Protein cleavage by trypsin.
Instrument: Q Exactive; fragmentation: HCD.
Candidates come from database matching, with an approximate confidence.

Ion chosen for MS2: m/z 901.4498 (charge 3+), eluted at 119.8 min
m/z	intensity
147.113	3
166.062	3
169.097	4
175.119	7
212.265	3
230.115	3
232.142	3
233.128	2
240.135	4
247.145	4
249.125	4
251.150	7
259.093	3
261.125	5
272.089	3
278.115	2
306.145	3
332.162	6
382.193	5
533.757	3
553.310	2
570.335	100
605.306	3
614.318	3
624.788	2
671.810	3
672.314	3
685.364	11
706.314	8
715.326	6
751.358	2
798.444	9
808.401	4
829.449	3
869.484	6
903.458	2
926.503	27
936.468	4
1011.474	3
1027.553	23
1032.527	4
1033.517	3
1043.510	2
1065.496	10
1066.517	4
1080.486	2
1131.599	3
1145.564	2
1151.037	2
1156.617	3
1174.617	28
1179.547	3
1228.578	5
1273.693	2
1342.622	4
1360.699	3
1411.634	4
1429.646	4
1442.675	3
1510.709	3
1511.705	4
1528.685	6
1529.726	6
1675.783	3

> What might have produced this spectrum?
YPAPEHLQEYNSVFTGALDPGLQR
Match confidence: 0.99

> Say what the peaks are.
169.10 (internal PA), 175.12 (y1), 230.12 (internal TGA), 233.13 (a2), 247.15 (internal VF), 249.13 (internal FT), 251.15 (internal HL), 261.13 (b2), 278.12 (internal YN), 306.15 (internal FTG), 332.16 (b3), 553.31 (y5-NH3), 570.34 (y5), 605.31 (internal PEHLQ), 671.81 (b11^2), 672.31 (b11^2+i), 685.36 (y6), 706.31 (b12-H2O^2), 715.33 (b12^2), 798.44 (y7), 808.40 (b7), 869.48 (y8), 926.50 (y9), 936.47 (b8), 1027.55 (y10), 1065.50 (b9), 1156.62 (y11-H2O), 1174.62 (y11), 1228.58 (b10), 1273.69 (y12), 1342.62 (b11), 1360.70 (y13), 1411.63 (b12-H2O), 1429.65 (b12), 1510.71 (b13-H2O), 1511.71 (b13-NH3), 1528.69 (b13), 1675.78 (b14)

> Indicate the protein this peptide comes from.
WASH complex subunit 1 (Washc1, B2RYF7), residues 94 to 117.